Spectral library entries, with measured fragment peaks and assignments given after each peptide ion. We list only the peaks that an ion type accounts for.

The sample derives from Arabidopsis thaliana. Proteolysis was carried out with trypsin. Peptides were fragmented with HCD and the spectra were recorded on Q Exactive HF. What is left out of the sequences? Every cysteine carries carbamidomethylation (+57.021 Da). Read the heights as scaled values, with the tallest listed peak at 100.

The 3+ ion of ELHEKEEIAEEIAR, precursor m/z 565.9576
102.0553	14 [a1]
110.0717	37 [imm(H)]
175.1185	27 [y1]
201.0871	10 [int. AE]
215.1389	43 [a2]
231.0980	9 [int. EE-CO]
246.1568	8 [y2]
258.1448	10 [int. EK]
259.0926	7 [int. EE]
359.2392	26 [y3]
362.1806	12 [b3-H2O]
380.1935	10 [b3]
488.2811	51 [y4]
617.3217	67 [y5]
670.3561	6 [y6-H2O]
688.3621	100 [y6]
727.3721	9 [y12²⁺]
801.4443	10 [y7]
895.4135	11 [b7]
Probability: 0.99